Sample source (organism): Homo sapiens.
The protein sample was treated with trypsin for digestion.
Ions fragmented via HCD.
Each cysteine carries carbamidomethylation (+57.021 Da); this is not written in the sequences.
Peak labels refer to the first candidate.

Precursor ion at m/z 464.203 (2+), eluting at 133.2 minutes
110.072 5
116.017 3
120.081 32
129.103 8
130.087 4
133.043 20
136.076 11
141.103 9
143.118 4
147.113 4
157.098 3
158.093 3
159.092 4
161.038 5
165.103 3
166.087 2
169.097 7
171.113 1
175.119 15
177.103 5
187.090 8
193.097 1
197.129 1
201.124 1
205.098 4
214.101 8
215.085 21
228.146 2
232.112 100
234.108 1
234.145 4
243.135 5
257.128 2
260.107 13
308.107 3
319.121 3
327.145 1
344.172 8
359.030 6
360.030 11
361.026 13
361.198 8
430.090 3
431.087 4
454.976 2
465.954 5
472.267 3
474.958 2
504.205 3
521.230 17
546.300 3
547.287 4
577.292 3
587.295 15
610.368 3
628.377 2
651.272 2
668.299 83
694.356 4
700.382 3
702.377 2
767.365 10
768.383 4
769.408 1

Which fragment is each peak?
175.119  y1 +R
361.198  y2 +W
521.230  y3 +C
668.299  y4 +F
767.365  y5 +V
260.107  b2 +CV
158.093  y1-NH3
344.172  y2-NH3
504.205  y3-NH3
651.272  y4-NH3
133.043  a1
232.112  a2
308.107  FC internal
120.081  F immonium
159.092  W immonium

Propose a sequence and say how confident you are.
CVFCWR
Reliability: 0.99